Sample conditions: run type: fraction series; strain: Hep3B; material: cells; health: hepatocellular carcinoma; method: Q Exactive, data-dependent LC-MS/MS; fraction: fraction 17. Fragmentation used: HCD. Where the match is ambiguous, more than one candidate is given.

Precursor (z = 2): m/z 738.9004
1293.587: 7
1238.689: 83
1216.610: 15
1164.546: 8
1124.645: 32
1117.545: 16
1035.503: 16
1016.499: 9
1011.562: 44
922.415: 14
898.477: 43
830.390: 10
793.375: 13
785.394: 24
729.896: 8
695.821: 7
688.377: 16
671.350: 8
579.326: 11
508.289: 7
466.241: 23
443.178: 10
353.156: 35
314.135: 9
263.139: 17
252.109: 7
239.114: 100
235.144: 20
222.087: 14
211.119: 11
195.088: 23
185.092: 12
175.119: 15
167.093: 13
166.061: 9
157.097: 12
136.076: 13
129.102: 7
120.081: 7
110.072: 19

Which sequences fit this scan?
THNLLLNYGLYR
Confidence in the match: confident, 99%

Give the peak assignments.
{"110.072": "imm H", "136.076": "imm Y", "175.119": "y1", "211.119": "a2", "239.114": "b2", "252.109": "int(HN)", "353.156": "b3", "466.241": "b4", "508.289": "y4", "579.326": "b5", "671.350": "y5", "688.377": "y11^2", "729.896": "precursor-18^2", "785.394": "y6", "898.477": "y7", "1011.562": "y8", "1124.645": "y9", "1238.689": "y10"}

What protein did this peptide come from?
Histone deacetylase 1 (HDAC1, Q13547), residues 38 to 49; the same sequence is also encoded elsewhere (other genes: 1).

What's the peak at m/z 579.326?
That peak, m/z 579.326, is b5: the first 5 residues (THNLL), charge 1+.

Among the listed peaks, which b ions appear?
b2, b3, b4 and b5.

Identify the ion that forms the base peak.
The ion observed at m/z 239.114 is b2. It represents the first 2 residues (TH), charge 1+.